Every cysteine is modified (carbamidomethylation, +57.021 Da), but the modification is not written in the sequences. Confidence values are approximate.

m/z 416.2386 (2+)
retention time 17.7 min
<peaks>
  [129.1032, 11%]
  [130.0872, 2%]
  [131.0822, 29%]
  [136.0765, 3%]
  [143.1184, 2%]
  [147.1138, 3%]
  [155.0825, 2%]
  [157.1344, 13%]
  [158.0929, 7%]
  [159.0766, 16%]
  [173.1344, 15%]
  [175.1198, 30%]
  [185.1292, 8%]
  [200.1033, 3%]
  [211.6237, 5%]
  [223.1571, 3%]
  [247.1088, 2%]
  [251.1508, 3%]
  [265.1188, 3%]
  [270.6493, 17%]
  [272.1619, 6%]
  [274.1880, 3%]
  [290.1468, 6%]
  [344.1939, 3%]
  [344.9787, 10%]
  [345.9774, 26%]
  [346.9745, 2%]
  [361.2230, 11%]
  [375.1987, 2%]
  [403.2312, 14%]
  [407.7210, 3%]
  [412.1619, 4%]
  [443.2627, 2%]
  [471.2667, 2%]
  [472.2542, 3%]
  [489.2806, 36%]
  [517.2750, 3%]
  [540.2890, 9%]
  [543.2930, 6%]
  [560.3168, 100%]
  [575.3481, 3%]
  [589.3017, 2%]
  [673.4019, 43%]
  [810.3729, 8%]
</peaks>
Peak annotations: 175.1198 -> y(1); 274.1880 -> y(2); 361.2230 -> y(3); 489.2806 -> y(4); 560.3168 -> y(5); 673.4019 -> y(6); 159.0766 -> b(2); 272.1619 -> b(3); 158.0929 -> y(1)-NH3; 344.1939 -> y(3)-NH3; 471.2667 -> y(4)-H2O; 472.2542 -> y(4)-NH3; 543.2930 -> y(5)-NH3; 131.0822 -> a(2); 157.1344 -> int. AI-CO; 185.1292 -> int. AI; 200.1033 -> int. AQ
Proposed peptide: SAIAQSVR
Confidence: very strong, 99%
Mods: none | Molecular formula: C34H62N12O12 | Error: +2.0 ppm | Share of listed intensity explained: 66% | Bonds covered: 6 of 7 | Residues whose order the peaks leave open: S1-A2

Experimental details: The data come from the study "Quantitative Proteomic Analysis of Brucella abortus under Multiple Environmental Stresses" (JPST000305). Origin (species): Brucella abortus. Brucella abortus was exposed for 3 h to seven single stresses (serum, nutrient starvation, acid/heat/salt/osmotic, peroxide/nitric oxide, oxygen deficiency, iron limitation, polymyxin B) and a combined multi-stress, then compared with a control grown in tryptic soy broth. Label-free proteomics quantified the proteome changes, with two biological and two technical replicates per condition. The sample: strain: 104-M; material: cells. The enzyme used for digestion was trypsin. Instrument = Q Exactive.